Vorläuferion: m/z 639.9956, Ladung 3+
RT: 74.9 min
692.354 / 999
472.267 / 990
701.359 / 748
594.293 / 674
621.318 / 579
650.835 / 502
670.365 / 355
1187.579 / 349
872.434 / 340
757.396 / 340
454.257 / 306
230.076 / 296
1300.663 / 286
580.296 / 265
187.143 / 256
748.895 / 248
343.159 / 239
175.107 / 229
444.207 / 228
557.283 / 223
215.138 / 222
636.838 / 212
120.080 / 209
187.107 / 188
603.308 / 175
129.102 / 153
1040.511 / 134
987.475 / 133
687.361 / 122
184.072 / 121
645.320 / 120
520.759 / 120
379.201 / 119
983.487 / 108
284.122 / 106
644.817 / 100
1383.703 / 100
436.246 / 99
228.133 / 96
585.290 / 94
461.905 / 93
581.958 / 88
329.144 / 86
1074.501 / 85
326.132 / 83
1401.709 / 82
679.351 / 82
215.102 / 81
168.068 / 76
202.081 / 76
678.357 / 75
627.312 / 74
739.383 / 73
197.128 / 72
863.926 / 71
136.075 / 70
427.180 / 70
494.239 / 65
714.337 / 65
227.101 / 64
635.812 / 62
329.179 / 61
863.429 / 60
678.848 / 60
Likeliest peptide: SGKFHISPEGFLTINDVG (confident, 99%)
Modifications: none
Chemical formula: C87H132N22O27
Calculated monoisotopic mass: 1916.9632 Da
Backbone bonds with an ion: 9 of 17
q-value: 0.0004
Taxon: Homo sapiens
Residues whose order the peaks leave open: S1-H5, P8-E9, I14-D16, V17-G18
Labelled peaks:
y2	175.107
b5	557.283
b6	670.365
b7	757.396
b7++	379.201
b9	983.487
b10	1040.511
b10++	520.759
b11	1187.579
b11++	594.293
b12	1300.663
b12++	650.835
b13	1401.709
b13++	701.359
b16++	872.434
b7-H2O	739.383
b11-H2O++	585.290
b13-H2O	1383.703
b13-H2O++	692.354
b14-H2O++	748.895
b16-H2O++	863.429
b16-NH3++	863.926
int DV-CO	187.107
int LT-CO	187.143
int LT-H2O	197.128
int ND-CO	202.081
int DV	215.102
int LT	215.138
int PE	227.101
int IN	228.133
int ND	230.076
int PEG	284.122
int NDV	329.144
int TIN	329.179
int IND	343.159
int TIND	444.207
int PEGFLT	645.320
imm. F	120.080

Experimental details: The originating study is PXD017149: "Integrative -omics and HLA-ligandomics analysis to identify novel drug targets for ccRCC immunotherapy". The biological material was derived from Homo sapiens. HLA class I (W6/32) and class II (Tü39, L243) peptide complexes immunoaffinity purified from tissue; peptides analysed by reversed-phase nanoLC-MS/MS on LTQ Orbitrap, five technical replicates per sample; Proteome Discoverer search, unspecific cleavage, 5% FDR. Experimental condition: material: tumor tissue; clinical group: clear cell renal cell carcinoma; extract: HLA class II peptides (Tü39 and L243 immunoprecipitation). These are peptides measured without any protease digest. The peptide ions were fragmented by HCD; the mass spectrometer was LTQ Orbitrap.